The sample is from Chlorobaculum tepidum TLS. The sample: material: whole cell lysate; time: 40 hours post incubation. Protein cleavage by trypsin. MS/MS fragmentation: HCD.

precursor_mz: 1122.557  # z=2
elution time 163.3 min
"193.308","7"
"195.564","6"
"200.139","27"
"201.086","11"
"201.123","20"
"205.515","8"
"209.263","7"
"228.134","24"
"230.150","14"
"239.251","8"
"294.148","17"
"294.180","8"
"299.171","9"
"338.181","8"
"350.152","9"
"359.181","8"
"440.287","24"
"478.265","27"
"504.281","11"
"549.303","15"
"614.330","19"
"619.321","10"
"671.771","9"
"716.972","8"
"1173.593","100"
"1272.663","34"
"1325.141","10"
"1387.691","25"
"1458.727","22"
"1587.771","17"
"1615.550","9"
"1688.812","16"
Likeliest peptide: NIAEQTEADVPSFVEYIYR
P(correct): 0.90
Next best: none found
Chemical formula: C101H150N24O34; Share of listed intensity explained: 57%; Backbone bonds with an ion: 10 of 18; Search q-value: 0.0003; Protein match: Citrate transporter (CT0294, Q8KFM8); Protein positions: 443-461; Observed mass: 2243.099 Da; Residues the ladder does not order: N1-I2, E4-Q5, P11-E15, Y16-I17, Y18-R19
What each peak is:
- a2, 200.139
- internal AE, 201.086
- b2, 228.134
- b3, 299.171
- y2, 338.181
- y4, 614.330
- y9, 1173.593
- y10, 1272.663
- y11, 1387.691
- y12, 1458.727
- y13, 1587.771
- y14, 1688.812